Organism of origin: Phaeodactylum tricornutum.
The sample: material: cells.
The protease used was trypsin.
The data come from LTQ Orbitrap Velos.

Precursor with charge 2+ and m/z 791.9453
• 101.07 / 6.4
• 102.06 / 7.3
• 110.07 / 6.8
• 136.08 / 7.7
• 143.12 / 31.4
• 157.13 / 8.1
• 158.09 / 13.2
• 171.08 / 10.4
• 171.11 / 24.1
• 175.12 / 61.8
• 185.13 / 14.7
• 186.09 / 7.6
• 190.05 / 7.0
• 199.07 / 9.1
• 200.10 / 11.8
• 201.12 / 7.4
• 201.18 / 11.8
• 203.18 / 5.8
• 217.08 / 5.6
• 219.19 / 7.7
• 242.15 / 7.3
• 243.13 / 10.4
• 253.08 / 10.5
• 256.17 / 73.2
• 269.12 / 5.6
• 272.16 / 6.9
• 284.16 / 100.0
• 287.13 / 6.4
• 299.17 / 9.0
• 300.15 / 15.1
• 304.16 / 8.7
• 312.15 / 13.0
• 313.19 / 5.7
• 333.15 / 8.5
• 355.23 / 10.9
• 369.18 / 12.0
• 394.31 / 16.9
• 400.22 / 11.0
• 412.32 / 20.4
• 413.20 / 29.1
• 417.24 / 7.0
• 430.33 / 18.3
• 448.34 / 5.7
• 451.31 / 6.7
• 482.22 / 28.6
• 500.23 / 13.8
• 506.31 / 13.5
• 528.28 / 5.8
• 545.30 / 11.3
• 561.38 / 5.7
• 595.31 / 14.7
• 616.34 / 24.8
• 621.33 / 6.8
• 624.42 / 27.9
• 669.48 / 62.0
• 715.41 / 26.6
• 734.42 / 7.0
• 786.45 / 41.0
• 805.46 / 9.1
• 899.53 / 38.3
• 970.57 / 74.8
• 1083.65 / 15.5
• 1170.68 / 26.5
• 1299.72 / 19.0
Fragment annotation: 175.12 y1, 304.16 y2, 417.24 y3, 545.30 y4, 616.34 y5, 715.41 y6, 786.45 y7, 899.53 y8, 970.57 y9, 1083.65 y10, 1170.68 y11, 1299.72 y12, 171.08 b2, 284.16 b3, 413.20 b4, 500.23 b5, 158.09 y1-NH3, 287.13 y2-NH3, 400.22 y3-NH3, 528.28 y4-NH3, 482.22 b5-H2O, 595.31 b6-H2O, 256.17 a3, 143.12 int. GL-CO, 157.13 int. IA-CO, 171.11 int. GL, 185.13 int. IA, 199.07 int. ES-H2O, 200.10 int. AQ, 201.12 int. SI, 217.08 int. ES, 242.15 int. QL, 243.13 int. LE, 272.16 int. SIA, 299.17 int. VAQ, 300.15 int. GLE, 313.19 int. AQL, 355.23 int. ALAV, 101.07 immonium Q, 102.06 immonium E
Assignment: [Acetyl]-AGLESIALAVAQLER - 99%
PTMs: acetylation on the N-terminus
Precursor mass error: +2.2 ppm
Matched intensity: 74%
Bond coverage: 13 of 14
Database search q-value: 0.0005
Protein match: DUF6824 domain-containing protein (PHATRDRAFT_42510, B7FRJ2)
Protein's organism: Phaeodactylum tricornutum
Measured neutral mass: 1581.876 Da
Order not fixed by the main ion series: A1-G2